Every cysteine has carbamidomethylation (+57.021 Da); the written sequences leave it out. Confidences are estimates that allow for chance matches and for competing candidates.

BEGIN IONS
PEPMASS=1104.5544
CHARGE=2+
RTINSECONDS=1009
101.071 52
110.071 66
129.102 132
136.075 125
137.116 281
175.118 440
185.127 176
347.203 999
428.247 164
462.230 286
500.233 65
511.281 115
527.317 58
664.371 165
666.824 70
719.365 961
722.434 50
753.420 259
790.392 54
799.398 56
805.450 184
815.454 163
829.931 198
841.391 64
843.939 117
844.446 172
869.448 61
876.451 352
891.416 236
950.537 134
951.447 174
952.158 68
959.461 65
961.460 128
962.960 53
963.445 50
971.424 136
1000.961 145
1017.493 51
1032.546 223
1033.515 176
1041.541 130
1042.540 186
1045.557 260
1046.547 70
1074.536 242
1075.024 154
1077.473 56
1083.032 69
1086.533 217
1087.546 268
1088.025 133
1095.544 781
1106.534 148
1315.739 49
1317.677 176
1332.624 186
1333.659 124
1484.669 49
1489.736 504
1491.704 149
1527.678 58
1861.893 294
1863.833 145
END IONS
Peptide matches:
  VSLQVHPDRVGEGDKEDATR (0.99)
PTMs: none | Elemental formula: C91H150N30O34 | Calculated mass: 2207.0931 Da | Precursor mass error: +0.5 ppm | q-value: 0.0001 | Protein: DnaJ homolog subfamily C member 9 (DNAJC9, Q8WXX5) | Taxon: Homo sapiens
Identified fragments:
* 347.203 = y3+
* 719.365 = y6+
* 1095.544 = prec-H2O++
* 1489.736 = b14+
* 175.118 = y1+
* 876.451 = b8+
* 1861.893 = b17+
* 462.230 = y4+
* 891.416 = y8+
* 1032.546 = b9+
* 1332.624 = y12+
* 1317.677 = b12+
* 664.371 = b6+
* 428.247 = b4+
* 666.824 = y12++
* 110.071 = immonium H
* 841.391 = y15++
* 527.317 = b5+
* 1527.678 = y14-NH3+
* 1077.473 = y10+
* 101.071 = immonium Q
* 1017.493 = b19++

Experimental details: Sample organism: Homo sapiens. Sample conditions: strain: HEK293T; material: nuclear extract pull-down; extract: mononucleosome pull-down, in-gel digest; bait: H2AK119ub1 mononucleosome and unmodified H2A mononucleosome mixed. Peptides were generated by digestion with trypsin. Spectra were recorded on Q Exactive using HCD fragmentation.